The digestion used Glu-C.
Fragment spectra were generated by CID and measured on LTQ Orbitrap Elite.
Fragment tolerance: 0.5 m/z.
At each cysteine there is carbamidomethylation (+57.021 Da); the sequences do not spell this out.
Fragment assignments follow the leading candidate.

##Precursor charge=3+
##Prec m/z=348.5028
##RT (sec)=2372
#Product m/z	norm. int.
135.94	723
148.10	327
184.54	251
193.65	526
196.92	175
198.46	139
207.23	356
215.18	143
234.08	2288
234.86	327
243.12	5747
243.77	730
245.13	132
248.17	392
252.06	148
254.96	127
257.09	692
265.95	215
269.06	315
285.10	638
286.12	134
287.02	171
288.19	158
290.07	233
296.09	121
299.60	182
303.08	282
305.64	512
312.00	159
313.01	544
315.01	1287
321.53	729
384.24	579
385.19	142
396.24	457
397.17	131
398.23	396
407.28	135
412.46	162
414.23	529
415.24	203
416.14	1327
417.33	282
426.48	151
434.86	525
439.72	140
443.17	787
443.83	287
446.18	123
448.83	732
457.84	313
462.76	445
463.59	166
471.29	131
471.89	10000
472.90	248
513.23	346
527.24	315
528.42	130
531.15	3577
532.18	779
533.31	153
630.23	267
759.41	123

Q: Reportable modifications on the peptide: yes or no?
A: Modifications to report: none.

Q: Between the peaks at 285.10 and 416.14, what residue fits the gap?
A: The separation is 131.04, consistent with methionine (M) at residue mass 131.04.

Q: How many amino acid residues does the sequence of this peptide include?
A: Length: 9 residues.

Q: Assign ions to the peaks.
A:
y_1 148.10
y_2 285.10
y_3 416.14
y_4 531.15
y_5 630.23
y_7²⁺ 443.17
y_8²⁺ 471.89
b_4 414.23
b_8²⁺ 448.83
y_3-H2O 398.23
b_4-H2O 396.24
b_4-H2O 13C 397.17
b_4 13C 415.24
y_3 13C 417.33
y_4 13C 532.18

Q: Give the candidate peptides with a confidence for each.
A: TGRVVDMHE
Conf.: confident
Alternative assignments: none in contention

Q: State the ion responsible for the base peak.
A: For m/z 471.89, the assignment is y_8²⁺: the last 8 residues (GRVVDMHE), charge 2+.